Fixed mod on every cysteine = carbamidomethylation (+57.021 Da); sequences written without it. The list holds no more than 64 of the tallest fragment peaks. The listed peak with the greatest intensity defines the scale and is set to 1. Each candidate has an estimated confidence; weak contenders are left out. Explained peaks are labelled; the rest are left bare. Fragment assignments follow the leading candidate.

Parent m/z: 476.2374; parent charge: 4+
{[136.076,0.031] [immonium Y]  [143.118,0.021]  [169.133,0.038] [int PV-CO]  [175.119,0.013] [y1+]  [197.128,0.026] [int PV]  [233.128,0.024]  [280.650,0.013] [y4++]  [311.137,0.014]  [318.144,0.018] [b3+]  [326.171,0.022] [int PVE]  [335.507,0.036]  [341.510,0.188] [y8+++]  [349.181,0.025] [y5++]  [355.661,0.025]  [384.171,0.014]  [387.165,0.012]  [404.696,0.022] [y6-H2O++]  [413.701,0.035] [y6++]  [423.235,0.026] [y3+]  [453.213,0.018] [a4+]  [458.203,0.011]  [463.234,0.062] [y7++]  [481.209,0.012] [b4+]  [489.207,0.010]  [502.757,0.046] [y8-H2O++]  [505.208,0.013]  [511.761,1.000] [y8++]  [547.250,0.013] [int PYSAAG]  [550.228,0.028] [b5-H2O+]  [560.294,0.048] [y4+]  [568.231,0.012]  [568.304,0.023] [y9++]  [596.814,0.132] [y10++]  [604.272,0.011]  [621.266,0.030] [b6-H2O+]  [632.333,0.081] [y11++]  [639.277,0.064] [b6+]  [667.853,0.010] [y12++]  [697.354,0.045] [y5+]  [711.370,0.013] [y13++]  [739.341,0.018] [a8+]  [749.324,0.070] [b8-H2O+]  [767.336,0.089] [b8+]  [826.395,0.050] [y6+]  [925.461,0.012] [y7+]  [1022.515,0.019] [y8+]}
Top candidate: YGPYSAAGLPVEHHTFR [0.99]
Chemical formula: C88H124N24O24
Theoretical neutral mass: 1900.9220 Da
Precursor mass error: -0.8 ppm
Cleavages seen: 13 of 16
Neutral mass: 1900.920 Da
Residues the ladder does not order: Y1-P3, T15-F16

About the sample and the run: Recorded for this sample: run type: standard. For these spectra the fragmentation method was HCD. The sample consists of synthetic peptides.